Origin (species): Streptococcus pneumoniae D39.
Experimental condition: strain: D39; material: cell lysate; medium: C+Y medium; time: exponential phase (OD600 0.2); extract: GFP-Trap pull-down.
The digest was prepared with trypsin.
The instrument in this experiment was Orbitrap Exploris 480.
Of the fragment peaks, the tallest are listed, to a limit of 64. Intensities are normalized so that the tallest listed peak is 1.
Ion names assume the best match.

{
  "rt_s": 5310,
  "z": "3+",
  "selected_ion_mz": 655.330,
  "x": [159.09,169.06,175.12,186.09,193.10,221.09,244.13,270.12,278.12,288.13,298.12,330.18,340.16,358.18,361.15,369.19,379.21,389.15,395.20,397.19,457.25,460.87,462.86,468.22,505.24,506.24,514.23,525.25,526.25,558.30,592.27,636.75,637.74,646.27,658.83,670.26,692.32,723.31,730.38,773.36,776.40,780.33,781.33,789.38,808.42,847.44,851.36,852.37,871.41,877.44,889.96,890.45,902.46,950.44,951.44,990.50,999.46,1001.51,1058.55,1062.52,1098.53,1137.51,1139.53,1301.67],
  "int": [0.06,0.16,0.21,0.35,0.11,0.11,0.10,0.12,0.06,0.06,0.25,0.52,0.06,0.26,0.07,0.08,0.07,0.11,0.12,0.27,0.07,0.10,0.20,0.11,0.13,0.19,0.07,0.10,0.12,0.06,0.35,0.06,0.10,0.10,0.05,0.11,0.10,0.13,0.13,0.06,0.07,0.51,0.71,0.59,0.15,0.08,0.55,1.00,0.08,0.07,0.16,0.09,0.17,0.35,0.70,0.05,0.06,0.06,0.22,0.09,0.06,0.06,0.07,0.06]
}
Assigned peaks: 506.24: y4, 692.32: y5 +W, 789.38: y6 +P, 395.20: y6(2+), 902.46: y7 +L, 1058.55: y9 +GV, 1301.67: y11 +DK, 730.38: y13(2+) +SA, 808.42: y15(2+) +GV, 889.96: y16(2+) +Y, 186.09: b2 +AN, 505.24: b5 +YGV, 592.27: b6 +S, 1062.52: b11, 169.06: b2-NH3, 389.15: b4-NH3, 244.13: GVS internal, 514.23: PWTE internal, 159.09: imm W
Ranking:
* ANYGVSADKGVLPWTEEK [99%]
Formula: C88H134N22O29
Calculated mass: 1962.9687 Da
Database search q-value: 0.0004
Measured neutral mass: 1962.968 Da
Residues the ladder does not order: A1-N2, G4-V5, D8-K9, G10-V11, T15-K18